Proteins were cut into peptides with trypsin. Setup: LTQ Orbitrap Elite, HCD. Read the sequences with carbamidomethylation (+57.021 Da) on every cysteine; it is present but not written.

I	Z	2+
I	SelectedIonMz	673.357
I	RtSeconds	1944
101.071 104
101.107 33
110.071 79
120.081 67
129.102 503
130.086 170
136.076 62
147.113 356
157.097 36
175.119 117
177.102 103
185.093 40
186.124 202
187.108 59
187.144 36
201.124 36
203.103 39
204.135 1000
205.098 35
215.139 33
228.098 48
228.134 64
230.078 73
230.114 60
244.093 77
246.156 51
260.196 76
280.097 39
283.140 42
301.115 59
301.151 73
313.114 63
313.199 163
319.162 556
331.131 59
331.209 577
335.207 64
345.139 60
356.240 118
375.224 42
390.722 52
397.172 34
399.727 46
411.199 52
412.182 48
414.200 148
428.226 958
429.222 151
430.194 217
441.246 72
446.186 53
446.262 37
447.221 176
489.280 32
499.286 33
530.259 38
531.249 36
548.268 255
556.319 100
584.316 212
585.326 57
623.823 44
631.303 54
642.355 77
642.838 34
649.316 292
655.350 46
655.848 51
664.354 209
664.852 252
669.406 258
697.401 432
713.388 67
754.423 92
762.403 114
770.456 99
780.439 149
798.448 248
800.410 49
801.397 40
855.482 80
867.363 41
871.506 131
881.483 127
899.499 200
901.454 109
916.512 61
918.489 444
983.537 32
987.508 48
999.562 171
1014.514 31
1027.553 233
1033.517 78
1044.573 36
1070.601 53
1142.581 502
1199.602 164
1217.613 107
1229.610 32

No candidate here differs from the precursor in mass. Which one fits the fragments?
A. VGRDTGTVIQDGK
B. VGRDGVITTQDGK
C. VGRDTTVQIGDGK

Final answer: B, VGRDGVITTQDGK. Matched b and y ion counts: 14 for A, 21 for B and 13 for C.

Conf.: confident
Assigned peaks:
- 101.071: Imm-Q
- 101.107: Imm-K
- 129.102: a2+
- 130.086: y1-NH3+
- 147.113: y1+
- 157.097: b2+
- 185.093: internal TT-H2O
- 186.124: y2-H2O+
- 187.108: y2-NH3+
- 187.144: internal IT-CO
- 203.103: internal TT
- 204.135: y2+
- 215.139: internal IT
- 230.114: internal TQ
- 244.093: internal QD
- 301.115: internal QDG
- 301.151: y3-H2O+
- 313.199: b3+
- 319.162: y3+
- 345.139: internal TQD
- 390.722: b8-H2O++
- 399.727: b8++
- 411.199: b4-NH3+
- 428.226: b4+
- 430.194: y4-NH3+
- 441.246: b9-H2O++
- 446.186: internal TTQD
- 447.221: y4+
- 530.259: y5-H2O+
- 548.268: y5+
- 556.319: a6+
- 584.316: b6+
- 623.823: y12++
- 631.303: y6-H2O+
- 649.316: y6+
- 664.354: parent-H2O++
- 664.852: parent-H2O++ 13C
- 669.406: a7+
- 697.401: b7+
- 762.403: y7+
- 770.456: a8+
- 780.439: b8-H2O+
- 798.448: b8+
- 871.506: a9+
- 881.483: b9-H2O+
- 899.499: b9+
- 918.489: y9+
- 999.562: a10+
- 1027.553: b10+
- 1033.517: y10+
- 1142.581: b11+
- 1199.602: b12+
- 1229.610: y12-NH3+